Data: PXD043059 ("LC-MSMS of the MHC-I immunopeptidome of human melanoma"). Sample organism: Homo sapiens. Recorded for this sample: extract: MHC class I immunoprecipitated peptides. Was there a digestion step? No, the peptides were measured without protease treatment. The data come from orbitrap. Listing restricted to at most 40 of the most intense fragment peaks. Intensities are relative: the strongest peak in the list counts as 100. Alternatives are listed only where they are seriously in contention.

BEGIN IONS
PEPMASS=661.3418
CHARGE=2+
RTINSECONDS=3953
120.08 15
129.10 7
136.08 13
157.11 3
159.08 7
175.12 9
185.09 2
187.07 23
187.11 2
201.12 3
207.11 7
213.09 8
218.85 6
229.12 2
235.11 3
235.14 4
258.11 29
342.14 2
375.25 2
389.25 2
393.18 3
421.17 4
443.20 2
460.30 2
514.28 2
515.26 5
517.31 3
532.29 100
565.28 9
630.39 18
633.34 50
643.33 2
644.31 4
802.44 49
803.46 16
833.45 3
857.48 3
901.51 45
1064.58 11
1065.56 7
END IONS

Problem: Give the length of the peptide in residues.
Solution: 12 residues long.

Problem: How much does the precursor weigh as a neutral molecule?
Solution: In daltons, 1320.669, from (m/z − 1.00728) × 2.

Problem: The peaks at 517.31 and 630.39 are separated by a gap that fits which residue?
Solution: A gap of 113.08 fits leucine or isoleucine (L/I), residue mass 113.08.

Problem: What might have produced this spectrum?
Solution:
- DAAYVGDLQTLR | 0.99

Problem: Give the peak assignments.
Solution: 136.08 [immonium Y]; 157.11 [y1-18]; 159.08 [a2]; 175.12 [y1]; 187.07 [b2]; 201.12 [internal DL-28]; 207.11 [internal AY-28]; 229.12 [internal DL]; 235.11 [internal AY]; 258.11 [b3]; 389.25 [y3]; 393.18 [a4]; 421.17 [b4]; 517.31 [y4]; 630.39 [y5]; 802.44 [y7]; 901.51 [y8]; 1064.58 [y9]